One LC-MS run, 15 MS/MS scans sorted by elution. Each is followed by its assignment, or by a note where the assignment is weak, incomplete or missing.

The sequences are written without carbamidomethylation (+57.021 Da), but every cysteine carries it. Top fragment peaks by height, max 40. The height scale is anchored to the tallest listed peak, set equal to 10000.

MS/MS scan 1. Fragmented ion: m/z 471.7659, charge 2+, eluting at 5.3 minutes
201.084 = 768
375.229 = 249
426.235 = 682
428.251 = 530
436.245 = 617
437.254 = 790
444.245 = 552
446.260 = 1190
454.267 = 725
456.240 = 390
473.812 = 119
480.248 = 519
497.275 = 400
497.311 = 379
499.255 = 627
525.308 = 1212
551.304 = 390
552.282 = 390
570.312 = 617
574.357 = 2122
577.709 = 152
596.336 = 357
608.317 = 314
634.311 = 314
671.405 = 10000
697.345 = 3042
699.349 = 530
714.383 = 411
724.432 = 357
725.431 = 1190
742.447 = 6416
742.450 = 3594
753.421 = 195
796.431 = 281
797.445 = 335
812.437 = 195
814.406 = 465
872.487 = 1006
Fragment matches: 375.229 -> y3 +EVK, 446.260 -> y4 +A, 574.357 -> y5 +K, 671.405 -> y6 +P, 742.447 -> y7 +A, 436.245 -> y8(2+) +E, 201.084 -> b2 +AE, 497.275 -> b5 +APK, 697.345 -> b7 +AE, 796.431 -> b8 +V, 428.251 -> y4-H2O, 724.432 -> y7-H2O, 725.431 -> y7-NH3, 480.248 -> b5-NH3, 426.235 -> internal EAPK
Peptide: AEAPKAEVK
Reliability: very high
Could also be: none close
Calculated monoisotopic mass: 941.5182 Da; Bond coverage: 8 of 8; Taxon: Flavobacterium johnsoniae; Neutral mass: 941.517 Da; Stretches of unproven order: none

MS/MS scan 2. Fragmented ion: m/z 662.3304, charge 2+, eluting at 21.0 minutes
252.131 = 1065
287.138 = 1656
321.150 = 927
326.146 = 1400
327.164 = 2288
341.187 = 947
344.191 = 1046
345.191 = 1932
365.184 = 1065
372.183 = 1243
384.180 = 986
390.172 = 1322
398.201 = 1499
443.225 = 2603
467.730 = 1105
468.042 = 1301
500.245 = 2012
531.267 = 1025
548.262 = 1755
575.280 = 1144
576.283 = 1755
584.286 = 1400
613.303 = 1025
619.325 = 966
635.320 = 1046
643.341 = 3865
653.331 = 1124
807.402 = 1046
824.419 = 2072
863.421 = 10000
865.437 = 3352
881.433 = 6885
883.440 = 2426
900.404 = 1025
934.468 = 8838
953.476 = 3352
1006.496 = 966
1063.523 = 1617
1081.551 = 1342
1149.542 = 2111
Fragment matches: 548.262 -> y5, 824.419 -> y7 +YI, 881.433 -> y8 +G, 584.286 -> y12(2+), 372.183 -> b5, 443.225 -> b6 +A, 500.245 -> b7 +G, 344.191 -> y3-H2O, 643.341 -> y6-H2O, 863.421 -> y8-H2O, 934.468 -> y9-H2O, 467.730 -> y9-H2O(2+), 1006.496 -> y10-NH3, 1149.542 -> y12-H2O, 575.280 -> y12-H2O(2+), 653.331 -> precursor-H2O(2+)
Peptide: GVSGAAGYIADNTK
Reliability: high
Could also be: none close
Calculated monoisotopic mass: 1322.6466 Da; Bond coverage: 5 of 13; Taxon: Flavobacterium johnsoniae; Neutral mass: 1322.646 Da; Stretches of unproven order: G1-V2, S3-A5, Y8-I9, A10-K14

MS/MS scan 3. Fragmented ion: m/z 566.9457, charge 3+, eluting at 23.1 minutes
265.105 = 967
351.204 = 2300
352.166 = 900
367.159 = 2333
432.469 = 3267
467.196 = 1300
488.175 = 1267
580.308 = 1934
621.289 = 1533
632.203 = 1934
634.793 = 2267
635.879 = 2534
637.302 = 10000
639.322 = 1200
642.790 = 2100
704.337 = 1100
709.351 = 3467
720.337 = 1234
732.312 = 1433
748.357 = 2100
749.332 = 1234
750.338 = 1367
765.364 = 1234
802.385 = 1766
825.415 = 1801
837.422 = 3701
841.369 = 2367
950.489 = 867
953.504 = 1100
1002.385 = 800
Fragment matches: 580.308 -> y5, 709.351 -> y6 +E, 837.422 -> y7 +Q, 950.489 -> y8 +L, 467.196 -> b4, 749.332 -> b7 +PGQ, 732.312 -> b7-NH3
Peptide: NHQSPGQLQENTAFK
Reliability: high
Could also be: none close
Calculated monoisotopic mass: 1697.8121 Da; Bond coverage: 5 of 14; Taxon: Flavobacterium johnsoniae; Neutral mass: 1697.815 Da; Stretches of unproven order: N1-S4, P5-Q7, N11-K15

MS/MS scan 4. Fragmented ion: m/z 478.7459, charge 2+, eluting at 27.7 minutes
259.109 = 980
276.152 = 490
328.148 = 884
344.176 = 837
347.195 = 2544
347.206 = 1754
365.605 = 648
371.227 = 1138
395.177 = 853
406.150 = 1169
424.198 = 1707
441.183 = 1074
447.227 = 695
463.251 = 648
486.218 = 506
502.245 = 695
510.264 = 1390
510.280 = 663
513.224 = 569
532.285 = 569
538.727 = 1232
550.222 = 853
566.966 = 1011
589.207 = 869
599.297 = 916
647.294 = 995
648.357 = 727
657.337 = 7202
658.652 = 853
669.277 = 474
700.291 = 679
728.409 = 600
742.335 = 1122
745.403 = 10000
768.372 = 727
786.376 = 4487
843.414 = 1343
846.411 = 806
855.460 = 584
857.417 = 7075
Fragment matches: 347.206 -> y3 +ATR, 510.264 -> y4 +Y, 657.337 -> y5 +F, 786.376 -> y6 +E, 857.417 -> y7 +A, 447.227 -> b4, 768.372 -> y6-H2O
Peptide: VAEFYATR
Reliability: very high
Could also be: none close
Calculated monoisotopic mass: 955.4763 Da; Bond coverage: 5 of 7; Taxon: Flavobacterium johnsoniae; Neutral mass: 955.477 Da; Stretches of unproven order: A6-R8

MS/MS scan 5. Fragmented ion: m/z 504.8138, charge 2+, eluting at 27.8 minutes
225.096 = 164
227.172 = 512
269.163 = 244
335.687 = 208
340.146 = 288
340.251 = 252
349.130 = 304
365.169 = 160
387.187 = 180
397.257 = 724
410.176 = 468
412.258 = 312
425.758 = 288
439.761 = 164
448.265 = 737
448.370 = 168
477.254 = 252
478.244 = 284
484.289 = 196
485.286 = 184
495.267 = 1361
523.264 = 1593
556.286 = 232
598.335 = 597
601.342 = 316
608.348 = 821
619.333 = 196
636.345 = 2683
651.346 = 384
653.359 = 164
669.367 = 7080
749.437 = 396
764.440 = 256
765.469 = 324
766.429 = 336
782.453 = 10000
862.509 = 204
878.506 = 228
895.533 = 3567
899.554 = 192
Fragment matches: 397.257 -> y3 +HLK, 484.289 -> y4 +S, 598.335 -> y5 +N, 669.367 -> y6 +A, 782.453 -> y7 +I, 895.533 -> y8 +L, 448.265 -> y8(2+), 227.172 -> b2 +IL, 749.437 -> b7, 862.509 -> b8 +L, 651.346 -> y6-H2O, 764.440 -> y7-H2O, 878.506 -> y8-NH3, 439.761 -> y8-NH3(2+), 225.096 -> internal SH, 410.176 -> internal ANSH, 412.258 -> internal LIAN
Peptide: ILIANSHLK
Reliability: very high
Could also be: none close
Calculated monoisotopic mass: 1007.6128 Da; Bond coverage: 8 of 8; Neutral mass: 1007.613 Da; Stretches of unproven order: none

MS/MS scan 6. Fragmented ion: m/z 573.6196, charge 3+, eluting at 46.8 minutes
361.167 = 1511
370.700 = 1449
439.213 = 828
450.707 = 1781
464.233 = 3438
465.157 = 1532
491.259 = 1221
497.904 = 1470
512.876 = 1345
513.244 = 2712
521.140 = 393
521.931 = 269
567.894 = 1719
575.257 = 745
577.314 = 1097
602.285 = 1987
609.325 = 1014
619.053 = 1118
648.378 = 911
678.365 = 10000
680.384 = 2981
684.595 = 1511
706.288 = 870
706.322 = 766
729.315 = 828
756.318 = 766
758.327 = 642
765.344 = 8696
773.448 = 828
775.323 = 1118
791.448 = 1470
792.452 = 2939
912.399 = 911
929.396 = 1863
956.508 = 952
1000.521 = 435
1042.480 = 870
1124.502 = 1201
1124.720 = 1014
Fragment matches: 464.233 -> y4, 577.314 -> y5 +I, 678.365 -> y6 +T, 791.448 -> y7 +I, 602.285 -> b6, 765.344 -> b7 +Y, 773.448 -> y7-H2O, 465.157 -> internal ADDY
Peptide: ATKADDYYITITESK
Reliability: high
Could also be: none close
Calculated monoisotopic mass: 1717.8410 Da; Bond coverage: 6 of 14; Neutral mass: 1717.837 Da; Stretches of unproven order: A1-D6, T12-K15

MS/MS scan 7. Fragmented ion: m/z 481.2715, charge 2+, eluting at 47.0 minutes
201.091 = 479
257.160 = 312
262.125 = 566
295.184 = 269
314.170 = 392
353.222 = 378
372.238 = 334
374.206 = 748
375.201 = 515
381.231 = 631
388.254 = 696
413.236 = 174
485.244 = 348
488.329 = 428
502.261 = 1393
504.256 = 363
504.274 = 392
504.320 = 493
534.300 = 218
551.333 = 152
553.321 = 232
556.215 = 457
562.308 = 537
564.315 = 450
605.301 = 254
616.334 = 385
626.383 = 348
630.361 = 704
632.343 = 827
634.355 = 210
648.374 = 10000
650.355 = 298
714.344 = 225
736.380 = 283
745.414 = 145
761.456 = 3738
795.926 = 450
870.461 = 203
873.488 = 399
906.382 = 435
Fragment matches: 388.254 -> y3 +LQK, 648.374 -> y5 +PY, 761.456 -> y6 +I, 381.231 -> y6(2+), 201.091 -> b2 +AE, 314.170 -> b3 +I, 257.160 -> y2-H2O, 534.300 -> y4-NH3, 873.488 -> y7-NH3, 374.206 -> internal IPY
Peptide: AEIPYLQK
Reliability: moderate
Could also be: none close
Neutral mass: 960.528 Da

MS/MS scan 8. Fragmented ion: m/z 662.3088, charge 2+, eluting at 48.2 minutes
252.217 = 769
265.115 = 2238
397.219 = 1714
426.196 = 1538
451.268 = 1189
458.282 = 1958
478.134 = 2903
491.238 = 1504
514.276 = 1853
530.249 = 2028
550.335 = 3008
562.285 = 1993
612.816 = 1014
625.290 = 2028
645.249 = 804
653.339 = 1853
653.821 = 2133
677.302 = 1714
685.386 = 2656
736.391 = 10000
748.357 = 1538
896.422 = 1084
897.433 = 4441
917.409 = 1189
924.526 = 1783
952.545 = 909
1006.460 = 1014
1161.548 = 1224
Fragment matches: 451.268 -> y3 +YLR, 550.335 -> y4 +V, 736.391 -> y6 +GE, 896.422 -> y7 +C, 530.249 -> y8(2+) +Y, 265.115 -> b2 +YT
Peptide: YTYCGEVYLR
Reliability: very high
Could also be: none close
Calculated monoisotopic mass: 1322.5965 Da; Bond coverage: 5 of 9; Taxon: Flavobacterium johnsoniae; Neutral mass: 1322.603 Da; Stretches of unproven order: Y1-T2, G5-E6, Y8-R10

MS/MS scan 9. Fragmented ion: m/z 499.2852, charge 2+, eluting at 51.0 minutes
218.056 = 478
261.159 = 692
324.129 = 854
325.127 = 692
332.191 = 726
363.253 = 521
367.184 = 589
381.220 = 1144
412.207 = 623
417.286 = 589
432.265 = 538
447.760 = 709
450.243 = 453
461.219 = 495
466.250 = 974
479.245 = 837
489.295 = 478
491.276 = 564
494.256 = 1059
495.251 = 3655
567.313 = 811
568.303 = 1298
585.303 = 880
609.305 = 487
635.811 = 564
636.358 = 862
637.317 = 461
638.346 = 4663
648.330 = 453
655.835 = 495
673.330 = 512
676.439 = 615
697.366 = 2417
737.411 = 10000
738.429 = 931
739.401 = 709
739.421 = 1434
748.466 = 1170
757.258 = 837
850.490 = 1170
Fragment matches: 381.220 -> y3 +HPK, 567.313 -> y4 +W, 638.346 -> y5 +A, 737.411 -> y6 +V, 850.490 -> y7 +L, 261.159 -> b2 +FL
Peptide: FLVAWHPK
Reliability: very high
Could also be: none close
Calculated monoisotopic mass: 996.5545 Da; Bond coverage: 5 of 7; Neutral mass: 996.556 Da; Stretches of unproven order: H6-K8

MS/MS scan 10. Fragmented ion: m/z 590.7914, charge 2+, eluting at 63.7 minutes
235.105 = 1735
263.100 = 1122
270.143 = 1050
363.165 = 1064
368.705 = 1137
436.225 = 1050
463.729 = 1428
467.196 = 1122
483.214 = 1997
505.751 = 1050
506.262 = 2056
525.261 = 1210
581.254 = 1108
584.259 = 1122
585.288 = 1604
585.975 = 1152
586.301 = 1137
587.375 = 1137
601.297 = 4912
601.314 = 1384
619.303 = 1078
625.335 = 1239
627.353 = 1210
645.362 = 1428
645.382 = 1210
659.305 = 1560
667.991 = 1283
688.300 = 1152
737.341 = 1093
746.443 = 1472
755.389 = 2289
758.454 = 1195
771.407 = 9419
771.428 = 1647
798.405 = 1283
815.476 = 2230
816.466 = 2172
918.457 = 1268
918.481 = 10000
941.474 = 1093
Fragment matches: 601.297 -> y5, 771.407 -> y7 +GL, 918.481 -> y8 +F, 263.100 -> b2 +DF, 467.196 -> b4 +FG, 235.105 -> a2
Peptide: DFFGLNNTPR
Reliability: high
Could also be: none close
Calculated monoisotopic mass: 1179.5673 Da; Bond coverage: 4 of 9; Neutral mass: 1179.568 Da; Stretches of unproven order: D1-F2, N6-R10

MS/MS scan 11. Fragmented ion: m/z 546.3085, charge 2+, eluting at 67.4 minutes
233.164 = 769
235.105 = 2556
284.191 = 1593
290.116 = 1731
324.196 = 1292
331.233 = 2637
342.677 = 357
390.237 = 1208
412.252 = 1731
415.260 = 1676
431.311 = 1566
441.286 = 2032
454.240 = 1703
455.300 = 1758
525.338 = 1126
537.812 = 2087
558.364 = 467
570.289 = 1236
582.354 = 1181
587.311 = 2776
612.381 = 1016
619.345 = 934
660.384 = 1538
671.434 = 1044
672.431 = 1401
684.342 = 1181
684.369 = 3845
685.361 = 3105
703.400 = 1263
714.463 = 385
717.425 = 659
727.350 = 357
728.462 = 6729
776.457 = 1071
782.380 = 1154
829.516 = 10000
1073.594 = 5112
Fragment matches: 331.233 -> y3 +LAK, 558.364 -> y5 +QV, 671.434 -> y6 +L, 728.462 -> y7 +G, 829.516 -> y8 +T, 415.260 -> y8(2+), 235.105 -> a2, 412.252 -> internal QVLA
Peptide: DFTGLQVLAK
Reliability: very high
Could also be: none close
Calculated monoisotopic mass: 1090.6023 Da; Bond coverage: 5 of 9; Neutral mass: 1090.602 Da; Stretches of unproven order: D1-F2, Q6-V7, L8-K10

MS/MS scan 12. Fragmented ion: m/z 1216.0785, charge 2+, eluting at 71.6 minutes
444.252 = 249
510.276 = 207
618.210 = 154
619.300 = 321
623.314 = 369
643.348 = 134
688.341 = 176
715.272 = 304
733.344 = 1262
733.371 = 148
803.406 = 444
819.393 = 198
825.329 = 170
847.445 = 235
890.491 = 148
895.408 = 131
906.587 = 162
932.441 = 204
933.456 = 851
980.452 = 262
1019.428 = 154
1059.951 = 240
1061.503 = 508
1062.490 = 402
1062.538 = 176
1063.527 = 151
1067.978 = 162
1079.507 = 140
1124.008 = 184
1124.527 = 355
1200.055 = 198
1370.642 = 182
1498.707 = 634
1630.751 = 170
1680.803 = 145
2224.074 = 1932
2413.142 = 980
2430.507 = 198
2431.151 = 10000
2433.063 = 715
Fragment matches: 619.300 -> y5, 733.344 -> y7 +GG, 933.456 -> y9 +SL, 1061.503 -> y11 +GA, 1124.008 -> y20(2+), 803.406 -> b7, 932.441 -> b8 +E, 1079.507 -> b9 +F, 1370.642 -> b11 +YQ, 1498.707 -> b13 +GA, 623.314 -> b6-NH3, 1062.490 -> b9-NH3, 1680.803 -> b15-H2O, 2431.151 -> precursor
Peptide: AILNNNYEFYQGASLGGDTDLR
Reliability: high
Could also be: none close
Calculated monoisotopic mass: 2430.1452 Da; Bond coverage: 8 of 21; Taxon: Flavobacterium johnsoniae; Neutral mass: 2430.142 Da; Stretches of unproven order: A1-I2, L3-Y7, Y10-Q11, G12-A13, S14-L15, D18-R22

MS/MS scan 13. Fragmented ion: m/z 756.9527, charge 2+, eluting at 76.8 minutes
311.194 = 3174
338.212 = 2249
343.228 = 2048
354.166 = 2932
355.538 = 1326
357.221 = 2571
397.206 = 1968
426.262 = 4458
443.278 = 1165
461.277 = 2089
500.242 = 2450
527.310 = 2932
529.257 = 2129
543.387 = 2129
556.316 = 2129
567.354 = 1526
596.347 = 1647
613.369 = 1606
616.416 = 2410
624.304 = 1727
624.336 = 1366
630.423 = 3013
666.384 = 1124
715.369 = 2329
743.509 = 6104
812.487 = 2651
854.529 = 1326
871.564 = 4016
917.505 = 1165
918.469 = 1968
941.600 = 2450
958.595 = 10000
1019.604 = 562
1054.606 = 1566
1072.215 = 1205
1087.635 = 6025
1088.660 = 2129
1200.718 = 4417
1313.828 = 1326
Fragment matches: 543.387 -> y5, 630.423 -> y6 +S, 743.509 -> y7 +L, 871.564 -> y8 +Q, 958.595 -> y9 +S, 1087.635 -> y10 +E, 1200.718 -> y11 +L, 1313.828 -> y12 +I, 854.529 -> y8-NH3, 624.336 -> b6-H2O
Peptide: AQILESQLSGLLLK
Reliability: very high
Could also be: none close
Calculated monoisotopic mass: 1511.8923 Da; Bond coverage: 8 of 13; Taxon: Flavobacterium johnsoniae; Neutral mass: 1511.891 Da; Stretches of unproven order: A1-Q2, G10-K14

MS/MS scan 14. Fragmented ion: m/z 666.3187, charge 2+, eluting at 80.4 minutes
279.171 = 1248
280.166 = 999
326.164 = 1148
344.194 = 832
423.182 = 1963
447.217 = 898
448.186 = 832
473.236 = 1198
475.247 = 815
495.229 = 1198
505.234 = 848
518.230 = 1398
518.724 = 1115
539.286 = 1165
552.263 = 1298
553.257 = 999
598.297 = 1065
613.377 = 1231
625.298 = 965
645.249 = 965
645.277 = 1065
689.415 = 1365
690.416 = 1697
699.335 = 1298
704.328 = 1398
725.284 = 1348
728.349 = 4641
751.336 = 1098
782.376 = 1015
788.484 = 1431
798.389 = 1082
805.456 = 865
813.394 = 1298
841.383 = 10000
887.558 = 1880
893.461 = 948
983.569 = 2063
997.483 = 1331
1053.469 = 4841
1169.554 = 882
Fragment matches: 279.171 -> y2 +LF, 841.383 -> b7, 1053.469 -> b9 +PD, 473.236 -> y4-H2O, 751.336 -> y6-NH3, 813.394 -> a7
Peptide: VPYFGYNPDLF
Reliability: low
Could also be: none close
Neutral mass: 1330.623 Da

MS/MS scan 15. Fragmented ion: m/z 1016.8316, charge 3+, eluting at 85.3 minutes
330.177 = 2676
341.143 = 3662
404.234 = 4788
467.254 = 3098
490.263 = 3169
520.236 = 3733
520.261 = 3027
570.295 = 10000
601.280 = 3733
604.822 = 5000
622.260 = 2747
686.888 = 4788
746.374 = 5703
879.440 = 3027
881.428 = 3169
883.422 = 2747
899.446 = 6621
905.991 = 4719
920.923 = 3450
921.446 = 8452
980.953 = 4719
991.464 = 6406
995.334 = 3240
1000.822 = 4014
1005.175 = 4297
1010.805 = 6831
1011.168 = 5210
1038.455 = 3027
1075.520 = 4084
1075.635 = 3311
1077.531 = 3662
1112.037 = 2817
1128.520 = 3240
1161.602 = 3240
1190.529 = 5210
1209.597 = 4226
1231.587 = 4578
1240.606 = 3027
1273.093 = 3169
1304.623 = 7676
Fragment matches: 490.263 -> y4, 746.374 -> y6 +QQ, 991.464 -> y8 +NM, 920.923 -> y15(2+), 1075.520 -> y18(2+) +PVI, 570.295 -> b5, 899.446 -> b8 +TDI, 1231.587 -> y21-NH3(2+), 881.428 -> b8-H2O, 1011.168 -> precursor-NH3(3+), 520.261 -> internal VIFC
Peptide: DLNVQTDIPVIFCVLTDNNMQQSIDR
Reliability: low
Could also be: none close
Neutral mass: 3047.473 Da

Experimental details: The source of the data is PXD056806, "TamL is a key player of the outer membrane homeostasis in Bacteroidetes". Sample organism: Flavobacterium johnsoniae. Conditions of this sample: medium: CYE medium. Cleaved with trypsin. Run on timsTOF Pro.